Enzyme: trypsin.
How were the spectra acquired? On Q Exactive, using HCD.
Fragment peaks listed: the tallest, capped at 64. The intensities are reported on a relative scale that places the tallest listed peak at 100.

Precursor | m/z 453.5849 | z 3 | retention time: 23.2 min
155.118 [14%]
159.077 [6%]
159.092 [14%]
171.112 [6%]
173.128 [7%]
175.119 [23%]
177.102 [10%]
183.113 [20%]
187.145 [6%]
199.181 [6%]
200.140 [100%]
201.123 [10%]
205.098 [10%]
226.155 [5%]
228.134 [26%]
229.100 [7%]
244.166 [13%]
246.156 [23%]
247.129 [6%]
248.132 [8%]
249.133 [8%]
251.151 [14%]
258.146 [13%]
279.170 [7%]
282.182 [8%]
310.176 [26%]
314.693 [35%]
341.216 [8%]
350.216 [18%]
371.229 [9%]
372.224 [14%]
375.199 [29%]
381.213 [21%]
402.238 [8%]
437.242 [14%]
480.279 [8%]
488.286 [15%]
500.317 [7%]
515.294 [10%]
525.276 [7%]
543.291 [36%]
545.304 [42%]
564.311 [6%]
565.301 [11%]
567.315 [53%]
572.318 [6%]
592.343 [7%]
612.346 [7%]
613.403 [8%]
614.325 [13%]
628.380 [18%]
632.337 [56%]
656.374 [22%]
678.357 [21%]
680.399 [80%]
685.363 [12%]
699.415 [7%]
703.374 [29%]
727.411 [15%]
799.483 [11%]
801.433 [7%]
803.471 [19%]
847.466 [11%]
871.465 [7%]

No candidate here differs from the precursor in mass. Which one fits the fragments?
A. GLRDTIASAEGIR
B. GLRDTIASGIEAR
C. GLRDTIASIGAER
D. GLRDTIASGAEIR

B.

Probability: 99%
Assigned peaks: 171.112 b2; 175.119 y1; 246.156 y2; 258.146 int SGI; 375.199 y3; 488.286 y4; 515.294 a5; 525.276 b5-H2O; 543.291 b5; 545.304 y5; 614.325 y6-H2O; 628.380 a6; 632.337 y6; 656.374 b6; 685.363 y7-H2O; 699.415 a7; 703.374 y7; 727.411 b7; 871.465 b9